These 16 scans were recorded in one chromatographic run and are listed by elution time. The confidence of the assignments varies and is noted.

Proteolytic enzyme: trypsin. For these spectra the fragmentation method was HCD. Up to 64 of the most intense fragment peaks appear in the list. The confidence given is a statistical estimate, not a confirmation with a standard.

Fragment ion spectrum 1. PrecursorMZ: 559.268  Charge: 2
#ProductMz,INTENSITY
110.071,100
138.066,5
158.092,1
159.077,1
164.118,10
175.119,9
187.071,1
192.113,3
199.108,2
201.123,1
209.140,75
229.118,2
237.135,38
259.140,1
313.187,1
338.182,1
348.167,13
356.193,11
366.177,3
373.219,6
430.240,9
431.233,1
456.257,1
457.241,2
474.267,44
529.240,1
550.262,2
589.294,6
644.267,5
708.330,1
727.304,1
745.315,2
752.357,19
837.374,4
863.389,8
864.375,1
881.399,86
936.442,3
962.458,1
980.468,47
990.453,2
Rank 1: YDIHDIEGR [45%]
Fragment assignments: 110.071 (H immonium); 158.092 (y(1)-NH3); 175.119 (y(1)); 366.177 (int. DIH); 456.257 (y(4)-H2O); 457.241 (y(4)-NH3); 474.267 (y(4)); 529.240 (b(4)); 550.262 (precursor-H2O++); 589.294 (y(5)); 644.267 (b(5))

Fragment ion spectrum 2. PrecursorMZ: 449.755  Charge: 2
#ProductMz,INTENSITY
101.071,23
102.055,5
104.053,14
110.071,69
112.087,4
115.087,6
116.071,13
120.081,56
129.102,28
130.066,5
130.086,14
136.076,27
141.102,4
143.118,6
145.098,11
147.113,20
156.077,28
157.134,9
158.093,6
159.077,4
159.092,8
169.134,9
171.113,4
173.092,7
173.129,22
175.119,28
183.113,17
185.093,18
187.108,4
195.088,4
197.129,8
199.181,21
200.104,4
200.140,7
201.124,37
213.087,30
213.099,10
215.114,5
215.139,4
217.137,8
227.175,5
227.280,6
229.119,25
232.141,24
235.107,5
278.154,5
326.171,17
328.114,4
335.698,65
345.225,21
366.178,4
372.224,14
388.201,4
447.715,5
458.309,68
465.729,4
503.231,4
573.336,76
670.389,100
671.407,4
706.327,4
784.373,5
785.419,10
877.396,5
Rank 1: IDPDLIGR [99%]
Elemental formula: C39H67N11O13
Fragment assignments: 112.087 (R-NH3 immonium); 143.118 (int. IG-CO); 158.093 (y(1)-NH3); 171.113 (int. IG); 175.119 (y(1)); 185.093 (int. DP-CO); 199.181 (int. LI-CO); 201.124 (a(2)); 213.087 (int. DP); 215.114 (y(2)-NH3); 227.175 (int. LI); 229.119 (b(2)); 232.141 (y(2)); 326.171 (b(3)); 328.114 (int. DPD); 335.698 (y(6)++); 345.225 (y(3)); 458.309 (y(4)); 573.336 (y(5)); 670.389 (y(6)); 785.419 (y(7))

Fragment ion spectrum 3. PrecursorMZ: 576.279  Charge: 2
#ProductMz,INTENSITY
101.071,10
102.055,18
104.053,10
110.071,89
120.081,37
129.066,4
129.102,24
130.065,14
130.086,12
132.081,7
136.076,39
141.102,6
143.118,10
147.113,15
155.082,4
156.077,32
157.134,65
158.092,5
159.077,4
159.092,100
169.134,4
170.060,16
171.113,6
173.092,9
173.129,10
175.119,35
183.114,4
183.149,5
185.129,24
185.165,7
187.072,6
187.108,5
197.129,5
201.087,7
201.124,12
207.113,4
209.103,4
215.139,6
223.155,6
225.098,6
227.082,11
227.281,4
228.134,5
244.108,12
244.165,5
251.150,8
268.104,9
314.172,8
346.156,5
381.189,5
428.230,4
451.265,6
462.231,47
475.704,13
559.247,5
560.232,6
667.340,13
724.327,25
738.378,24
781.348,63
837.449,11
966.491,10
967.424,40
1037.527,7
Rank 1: no reliable match

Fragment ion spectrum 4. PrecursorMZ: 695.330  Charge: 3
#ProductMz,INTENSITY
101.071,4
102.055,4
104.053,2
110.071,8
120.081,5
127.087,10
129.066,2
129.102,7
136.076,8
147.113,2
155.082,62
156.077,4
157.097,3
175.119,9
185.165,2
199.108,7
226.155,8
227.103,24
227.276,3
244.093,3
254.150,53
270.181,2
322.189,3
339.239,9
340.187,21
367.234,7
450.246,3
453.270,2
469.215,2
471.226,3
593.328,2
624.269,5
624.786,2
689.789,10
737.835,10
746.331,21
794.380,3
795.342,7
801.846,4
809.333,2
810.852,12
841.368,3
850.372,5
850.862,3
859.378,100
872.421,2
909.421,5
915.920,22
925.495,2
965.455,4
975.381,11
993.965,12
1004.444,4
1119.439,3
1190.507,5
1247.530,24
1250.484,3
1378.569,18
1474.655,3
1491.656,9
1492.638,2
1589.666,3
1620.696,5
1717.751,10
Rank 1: unidentified

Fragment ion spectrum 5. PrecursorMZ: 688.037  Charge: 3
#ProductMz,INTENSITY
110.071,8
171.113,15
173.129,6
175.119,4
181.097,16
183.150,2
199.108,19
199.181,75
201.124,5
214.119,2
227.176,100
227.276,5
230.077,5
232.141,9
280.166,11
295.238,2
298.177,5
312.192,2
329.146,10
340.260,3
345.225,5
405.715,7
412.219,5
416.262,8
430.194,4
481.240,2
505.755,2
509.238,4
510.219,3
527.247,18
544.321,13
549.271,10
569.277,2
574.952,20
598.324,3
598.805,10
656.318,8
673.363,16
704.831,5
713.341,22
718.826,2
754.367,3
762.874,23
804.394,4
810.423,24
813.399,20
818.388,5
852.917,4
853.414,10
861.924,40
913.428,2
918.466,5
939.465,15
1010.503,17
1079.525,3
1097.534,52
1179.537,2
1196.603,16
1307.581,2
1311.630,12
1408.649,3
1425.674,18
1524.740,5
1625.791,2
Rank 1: not identified

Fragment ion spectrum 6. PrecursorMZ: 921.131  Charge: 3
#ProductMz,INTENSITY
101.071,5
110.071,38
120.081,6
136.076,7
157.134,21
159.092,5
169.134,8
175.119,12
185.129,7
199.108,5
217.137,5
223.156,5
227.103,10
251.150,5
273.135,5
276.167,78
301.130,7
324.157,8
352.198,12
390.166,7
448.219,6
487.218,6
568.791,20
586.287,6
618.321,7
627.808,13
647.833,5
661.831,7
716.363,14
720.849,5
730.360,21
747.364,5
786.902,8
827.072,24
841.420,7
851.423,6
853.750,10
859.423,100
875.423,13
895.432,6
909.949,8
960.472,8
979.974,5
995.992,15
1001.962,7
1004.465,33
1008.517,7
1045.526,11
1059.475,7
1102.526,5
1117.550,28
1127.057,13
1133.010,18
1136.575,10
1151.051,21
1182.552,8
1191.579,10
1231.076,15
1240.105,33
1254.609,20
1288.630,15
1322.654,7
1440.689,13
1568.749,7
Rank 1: none found

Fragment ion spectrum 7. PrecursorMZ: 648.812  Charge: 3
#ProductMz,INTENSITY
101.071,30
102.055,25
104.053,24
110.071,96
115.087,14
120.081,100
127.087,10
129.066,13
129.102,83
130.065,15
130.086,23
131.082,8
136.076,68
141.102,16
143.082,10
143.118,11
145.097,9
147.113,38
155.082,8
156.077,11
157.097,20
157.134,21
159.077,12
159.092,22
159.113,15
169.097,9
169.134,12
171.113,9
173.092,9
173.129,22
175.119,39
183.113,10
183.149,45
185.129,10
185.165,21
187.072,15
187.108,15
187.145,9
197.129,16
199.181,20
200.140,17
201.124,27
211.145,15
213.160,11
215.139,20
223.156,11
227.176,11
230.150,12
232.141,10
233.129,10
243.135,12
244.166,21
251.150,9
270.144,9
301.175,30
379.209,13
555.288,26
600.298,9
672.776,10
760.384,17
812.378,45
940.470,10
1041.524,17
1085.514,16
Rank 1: no peptide assigned

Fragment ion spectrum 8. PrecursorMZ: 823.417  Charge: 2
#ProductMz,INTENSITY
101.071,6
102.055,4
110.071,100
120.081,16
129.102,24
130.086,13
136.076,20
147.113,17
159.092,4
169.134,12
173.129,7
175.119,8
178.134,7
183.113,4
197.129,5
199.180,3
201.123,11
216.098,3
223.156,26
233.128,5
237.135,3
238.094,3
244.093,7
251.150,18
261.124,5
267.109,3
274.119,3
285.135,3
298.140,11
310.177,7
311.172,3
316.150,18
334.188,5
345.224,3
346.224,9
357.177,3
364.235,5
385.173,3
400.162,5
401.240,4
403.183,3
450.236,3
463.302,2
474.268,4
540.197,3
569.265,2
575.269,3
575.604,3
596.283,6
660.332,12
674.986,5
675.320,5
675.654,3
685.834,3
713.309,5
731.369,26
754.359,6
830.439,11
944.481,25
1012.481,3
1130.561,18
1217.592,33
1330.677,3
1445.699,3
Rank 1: unknown

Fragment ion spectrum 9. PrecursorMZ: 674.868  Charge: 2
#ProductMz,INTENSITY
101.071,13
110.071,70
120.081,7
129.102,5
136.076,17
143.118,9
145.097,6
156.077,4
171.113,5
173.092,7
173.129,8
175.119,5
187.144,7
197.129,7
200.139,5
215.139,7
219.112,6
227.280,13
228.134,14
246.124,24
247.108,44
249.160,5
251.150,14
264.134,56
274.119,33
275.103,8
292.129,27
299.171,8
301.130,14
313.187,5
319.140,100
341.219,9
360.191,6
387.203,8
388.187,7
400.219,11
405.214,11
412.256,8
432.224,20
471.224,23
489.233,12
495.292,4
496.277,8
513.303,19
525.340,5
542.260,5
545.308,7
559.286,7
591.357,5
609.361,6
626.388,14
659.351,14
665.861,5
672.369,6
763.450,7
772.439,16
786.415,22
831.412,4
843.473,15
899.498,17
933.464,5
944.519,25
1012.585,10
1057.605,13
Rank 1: unassigned

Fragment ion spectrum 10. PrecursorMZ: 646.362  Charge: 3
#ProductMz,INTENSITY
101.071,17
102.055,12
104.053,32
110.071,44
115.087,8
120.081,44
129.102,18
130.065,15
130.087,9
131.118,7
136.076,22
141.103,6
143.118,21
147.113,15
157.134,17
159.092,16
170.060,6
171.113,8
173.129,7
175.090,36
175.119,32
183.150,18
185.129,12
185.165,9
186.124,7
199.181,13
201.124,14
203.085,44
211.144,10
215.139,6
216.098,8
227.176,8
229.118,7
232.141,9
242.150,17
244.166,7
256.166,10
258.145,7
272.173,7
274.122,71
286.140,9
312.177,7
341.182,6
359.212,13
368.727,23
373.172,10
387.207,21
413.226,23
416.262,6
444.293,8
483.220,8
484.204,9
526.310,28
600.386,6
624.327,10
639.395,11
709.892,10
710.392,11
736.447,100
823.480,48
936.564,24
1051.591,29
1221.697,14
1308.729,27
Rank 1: no peptide assigned
Some peaks fit a peptide that may have been co-isolated: MAALIQSGLDLSPIITHR [z=3] - 175.119 (y(1)); 203.085 (b(2)); 274.122 (b(3)); 312.177 (y(2)); 387.207 (b(4)); 413.226 (y(3)); 526.310 (y(4)); 639.395 (y(5)); 736.447 (y(6)); 823.480 (y(7)); 936.564 (y(8)); 1051.591 (y(9)); 1221.697 (y(11)); 1308.729 (y(12))

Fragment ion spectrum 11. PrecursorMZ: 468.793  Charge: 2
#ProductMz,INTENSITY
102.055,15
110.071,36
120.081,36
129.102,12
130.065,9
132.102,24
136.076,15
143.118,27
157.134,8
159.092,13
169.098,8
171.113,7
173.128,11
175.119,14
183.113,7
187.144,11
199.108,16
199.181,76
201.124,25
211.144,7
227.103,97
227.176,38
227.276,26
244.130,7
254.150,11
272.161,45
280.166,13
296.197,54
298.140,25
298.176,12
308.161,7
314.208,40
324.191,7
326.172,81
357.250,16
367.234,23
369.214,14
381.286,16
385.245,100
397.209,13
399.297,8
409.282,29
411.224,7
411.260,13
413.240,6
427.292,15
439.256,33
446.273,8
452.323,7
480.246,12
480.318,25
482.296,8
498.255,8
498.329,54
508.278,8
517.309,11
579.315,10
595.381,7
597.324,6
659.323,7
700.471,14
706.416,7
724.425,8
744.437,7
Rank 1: none found

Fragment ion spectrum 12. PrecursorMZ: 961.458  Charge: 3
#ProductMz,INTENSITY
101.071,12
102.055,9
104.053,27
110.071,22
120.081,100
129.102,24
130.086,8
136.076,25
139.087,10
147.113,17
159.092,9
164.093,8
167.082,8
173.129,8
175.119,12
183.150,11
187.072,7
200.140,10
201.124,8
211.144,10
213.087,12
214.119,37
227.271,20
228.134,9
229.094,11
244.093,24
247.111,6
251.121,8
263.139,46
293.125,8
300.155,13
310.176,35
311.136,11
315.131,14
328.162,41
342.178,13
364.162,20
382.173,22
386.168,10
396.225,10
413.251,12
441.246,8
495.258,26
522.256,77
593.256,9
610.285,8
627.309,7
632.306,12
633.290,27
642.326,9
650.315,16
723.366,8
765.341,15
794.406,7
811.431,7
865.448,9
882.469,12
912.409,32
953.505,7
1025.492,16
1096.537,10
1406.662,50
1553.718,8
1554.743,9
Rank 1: not identified

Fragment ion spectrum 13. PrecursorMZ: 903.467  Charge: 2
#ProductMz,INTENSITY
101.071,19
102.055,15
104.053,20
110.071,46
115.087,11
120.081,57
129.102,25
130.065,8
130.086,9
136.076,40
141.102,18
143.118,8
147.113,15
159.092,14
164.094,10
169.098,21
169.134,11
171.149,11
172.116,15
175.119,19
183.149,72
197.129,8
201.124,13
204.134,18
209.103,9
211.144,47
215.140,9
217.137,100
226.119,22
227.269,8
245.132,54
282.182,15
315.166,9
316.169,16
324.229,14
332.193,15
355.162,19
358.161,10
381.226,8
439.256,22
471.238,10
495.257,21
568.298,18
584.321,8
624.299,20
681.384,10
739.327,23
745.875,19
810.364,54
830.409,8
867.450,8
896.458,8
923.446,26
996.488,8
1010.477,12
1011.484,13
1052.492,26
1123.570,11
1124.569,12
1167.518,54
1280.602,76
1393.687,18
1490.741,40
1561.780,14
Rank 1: unidentified
Some peaks fit a peptide that may have been co-isolated: MIAPILDEIADEYQGK [z=2] - 147.113 (y(1)); 204.134 (y(2)); 245.132 (b(2)); 316.169 (b(3)); 332.193 (y(3)); 495.257 (y(4)); 624.299 (y(5)); 739.327 (y(6)); 810.364 (y(7)); 923.446 (y(8)); 1052.492 (y(9)); 1167.518 (y(10)); 1280.602 (y(11)); 1393.687 (y(12)); 1490.741 (y(13)); 1561.780 (y(14))

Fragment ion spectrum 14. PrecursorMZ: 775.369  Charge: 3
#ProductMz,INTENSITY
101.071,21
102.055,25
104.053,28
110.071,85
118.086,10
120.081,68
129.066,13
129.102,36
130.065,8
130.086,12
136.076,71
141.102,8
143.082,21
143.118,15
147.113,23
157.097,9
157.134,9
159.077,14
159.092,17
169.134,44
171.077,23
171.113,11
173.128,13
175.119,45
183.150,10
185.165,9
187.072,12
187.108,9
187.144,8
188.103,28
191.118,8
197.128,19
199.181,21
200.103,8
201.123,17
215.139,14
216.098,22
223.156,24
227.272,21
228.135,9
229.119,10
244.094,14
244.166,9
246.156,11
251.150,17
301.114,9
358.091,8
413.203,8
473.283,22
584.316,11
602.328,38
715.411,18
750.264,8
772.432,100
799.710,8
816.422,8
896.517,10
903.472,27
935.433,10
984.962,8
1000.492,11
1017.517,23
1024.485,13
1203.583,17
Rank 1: no confident match

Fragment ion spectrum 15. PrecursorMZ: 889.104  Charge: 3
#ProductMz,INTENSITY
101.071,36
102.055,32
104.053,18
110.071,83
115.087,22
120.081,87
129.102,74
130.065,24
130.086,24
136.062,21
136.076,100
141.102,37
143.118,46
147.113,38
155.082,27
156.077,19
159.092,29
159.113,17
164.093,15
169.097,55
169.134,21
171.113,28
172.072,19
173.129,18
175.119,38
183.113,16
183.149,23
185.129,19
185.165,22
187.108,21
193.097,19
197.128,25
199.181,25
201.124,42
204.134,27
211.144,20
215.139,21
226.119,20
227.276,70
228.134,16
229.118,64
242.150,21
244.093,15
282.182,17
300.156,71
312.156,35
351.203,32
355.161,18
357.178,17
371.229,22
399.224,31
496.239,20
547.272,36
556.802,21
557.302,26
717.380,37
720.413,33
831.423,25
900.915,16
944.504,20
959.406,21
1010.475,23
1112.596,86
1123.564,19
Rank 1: no confident match

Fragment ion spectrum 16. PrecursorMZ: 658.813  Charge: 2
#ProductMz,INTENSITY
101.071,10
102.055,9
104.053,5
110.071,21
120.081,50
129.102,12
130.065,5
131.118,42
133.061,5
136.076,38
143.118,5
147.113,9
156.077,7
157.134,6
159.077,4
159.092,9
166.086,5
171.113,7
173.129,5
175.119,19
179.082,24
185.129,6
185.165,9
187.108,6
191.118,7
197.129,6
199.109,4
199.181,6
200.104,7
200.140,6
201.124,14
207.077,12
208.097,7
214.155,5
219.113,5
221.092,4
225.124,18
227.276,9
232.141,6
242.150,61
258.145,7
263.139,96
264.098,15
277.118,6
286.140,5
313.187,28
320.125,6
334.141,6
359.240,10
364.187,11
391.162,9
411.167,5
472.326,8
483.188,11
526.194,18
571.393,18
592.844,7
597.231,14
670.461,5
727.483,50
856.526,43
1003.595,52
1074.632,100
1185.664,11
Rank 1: not identified
Some peaks fit a peptide that may have been co-isolated: LQAFEGVVIAIR [z=2] - 175.119 (y(1)); 242.150 (b(2)); 313.187 (b(3)); 359.240 (y(3)); 472.326 (y(4)); 571.393 (y(5)); 670.461 (y(6)); 727.483 (y(7)); 856.526 (y(8)); 1003.595 (y(9)); 1074.632 (y(10))